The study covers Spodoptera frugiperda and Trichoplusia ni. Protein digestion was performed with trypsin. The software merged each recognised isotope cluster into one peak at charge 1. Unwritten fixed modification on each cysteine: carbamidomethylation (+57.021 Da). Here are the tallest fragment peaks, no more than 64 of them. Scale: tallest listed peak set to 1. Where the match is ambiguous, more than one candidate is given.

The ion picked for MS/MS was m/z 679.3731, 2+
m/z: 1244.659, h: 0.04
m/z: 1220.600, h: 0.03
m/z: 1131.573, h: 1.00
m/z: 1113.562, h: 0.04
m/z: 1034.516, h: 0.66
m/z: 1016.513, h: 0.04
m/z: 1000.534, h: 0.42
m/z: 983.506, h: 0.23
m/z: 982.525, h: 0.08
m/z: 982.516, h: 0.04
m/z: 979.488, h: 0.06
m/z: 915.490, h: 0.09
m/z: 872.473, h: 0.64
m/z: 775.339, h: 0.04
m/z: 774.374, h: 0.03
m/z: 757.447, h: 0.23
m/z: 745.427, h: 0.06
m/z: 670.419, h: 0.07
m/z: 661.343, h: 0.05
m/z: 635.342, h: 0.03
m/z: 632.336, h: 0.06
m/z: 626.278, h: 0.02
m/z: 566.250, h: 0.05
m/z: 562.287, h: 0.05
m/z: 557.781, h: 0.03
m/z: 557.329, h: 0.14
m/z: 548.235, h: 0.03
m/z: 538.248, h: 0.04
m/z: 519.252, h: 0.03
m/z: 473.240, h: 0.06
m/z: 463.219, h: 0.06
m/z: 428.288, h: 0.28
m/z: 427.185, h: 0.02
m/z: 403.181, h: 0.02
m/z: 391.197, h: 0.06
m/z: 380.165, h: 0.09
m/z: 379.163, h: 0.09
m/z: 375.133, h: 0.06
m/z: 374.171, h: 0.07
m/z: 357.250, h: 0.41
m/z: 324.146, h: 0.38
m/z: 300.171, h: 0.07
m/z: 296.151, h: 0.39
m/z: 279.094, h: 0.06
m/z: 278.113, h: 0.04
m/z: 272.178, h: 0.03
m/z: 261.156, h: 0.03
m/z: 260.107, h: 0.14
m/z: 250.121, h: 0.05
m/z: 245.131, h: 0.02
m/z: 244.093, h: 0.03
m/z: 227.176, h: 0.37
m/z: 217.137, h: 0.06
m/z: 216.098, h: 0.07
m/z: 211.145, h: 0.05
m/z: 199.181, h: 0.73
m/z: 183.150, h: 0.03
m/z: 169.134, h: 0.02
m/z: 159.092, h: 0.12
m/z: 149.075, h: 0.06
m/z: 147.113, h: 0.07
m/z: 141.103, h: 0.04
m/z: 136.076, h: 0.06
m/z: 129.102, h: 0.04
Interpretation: LIMQDSIEAPLK
Probability: 99%
Formula: C60H104N14O19S
Mass error: -0.5 ppm
Protein match: Uncharacterized protein LOC113495375 (LOC113495375, A0A7E5VNW9)
Species: Trichoplusia ni
Observed mass: 1356.732 Da
Matched peaks: y1 (147.113), y3 (357.250), y4 (428.288), y5 (557.329), y6 (670.419), y7 (757.447), y8 (872.473), y9 (1000.534), y10 (1131.573), y11 (1244.659), b2 (227.176), y1-18 (129.102), y9-18 (982.525), y10-18 (1113.562), y10-17^2+ (557.781), a2 (199.181), int PL-28 (183.150), int PL (211.145), int QD-28 (216.098), int IM-28 (217.137), int QD (244.093), int IM (245.131), int MQ (260.107), int MQD (375.133)